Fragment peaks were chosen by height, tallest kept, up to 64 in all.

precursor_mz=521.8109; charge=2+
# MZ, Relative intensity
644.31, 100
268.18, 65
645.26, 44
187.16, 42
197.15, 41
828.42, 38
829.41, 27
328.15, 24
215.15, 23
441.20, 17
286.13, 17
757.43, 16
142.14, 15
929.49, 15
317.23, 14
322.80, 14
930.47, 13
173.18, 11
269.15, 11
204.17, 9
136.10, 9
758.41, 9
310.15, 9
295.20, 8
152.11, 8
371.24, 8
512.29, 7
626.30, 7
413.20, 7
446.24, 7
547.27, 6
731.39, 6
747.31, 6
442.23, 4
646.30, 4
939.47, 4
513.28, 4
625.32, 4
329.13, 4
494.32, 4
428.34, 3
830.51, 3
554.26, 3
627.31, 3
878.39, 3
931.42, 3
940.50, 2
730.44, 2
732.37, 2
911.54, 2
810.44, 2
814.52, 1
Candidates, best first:
- LTALPTEIGK	99%
PTMs: none
Formula: C47H83N11O15
Mass error: +0.2 ppm
Intensity explained: 68%
Precursor neutral mass: 1041.607 Da
Matched peaks: 204.17 -> y2; 317.23 -> y3; 446.24 -> y4; 547.27 -> y5; 644.31 -> y6; 322.80 -> y6^2; 757.43 -> y7; 828.42 -> y8; 929.49 -> y9; 215.15 -> b2; 286.13 -> b3; 428.34 -> y4-H2O; 626.30 -> y6-H2O; 810.44 -> y8-H2O; 911.54 -> y9-H2O; 197.15 -> b2-H2O; 268.18 -> b3-H2O; 878.39 -> b9-H2O; 187.16 -> a2; 371.24 -> a4; 645.26 -> y6 iso1; 758.41 -> y7 iso1

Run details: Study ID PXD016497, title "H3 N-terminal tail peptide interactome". The sample comes from Xenopus laevis. The sample: material: egg extract; extract: biotinylated H3.3 N-terminal tail peptide pull-down, streptavidin beads. Protein digestion was performed with trypsin. The spectra come from Orbitrap Fusion, and fragmentation was by HCD. The fragment scans are low resolution (about ±0.5 m/z).